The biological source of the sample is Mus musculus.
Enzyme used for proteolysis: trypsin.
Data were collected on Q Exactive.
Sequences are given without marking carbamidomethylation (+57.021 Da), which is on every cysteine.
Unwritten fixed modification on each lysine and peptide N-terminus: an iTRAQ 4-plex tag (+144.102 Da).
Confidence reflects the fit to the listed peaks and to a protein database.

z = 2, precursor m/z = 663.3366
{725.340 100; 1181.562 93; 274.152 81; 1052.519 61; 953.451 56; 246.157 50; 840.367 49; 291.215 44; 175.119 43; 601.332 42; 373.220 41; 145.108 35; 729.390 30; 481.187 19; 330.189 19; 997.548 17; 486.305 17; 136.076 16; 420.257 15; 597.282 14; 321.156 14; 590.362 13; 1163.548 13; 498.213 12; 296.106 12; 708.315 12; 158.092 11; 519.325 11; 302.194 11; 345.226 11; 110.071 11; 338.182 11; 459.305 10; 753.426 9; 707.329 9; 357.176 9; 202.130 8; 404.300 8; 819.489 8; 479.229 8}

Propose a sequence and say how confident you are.
EVLDQVCYR (99%)

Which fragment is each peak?
y5 = 725.340, b1 = 274.152, y8 = 1052.519, y7 = 953.451, a1 = 246.157, y6 = 840.367, y1 = 175.119, b4 = 601.332, b2 = 373.220, cleaved tag = 145.108, b5 = 729.390, y3-NH3 = 481.187, b3 = 486.305, Y immonium = 136.076, y4 = 597.282, y2-NH3 = 321.156, y3 = 498.213, y5-NH3 = 708.315, y1-NH3 = 158.092, a2 = 345.226, y2 = 338.182, int. LDQ = 357.176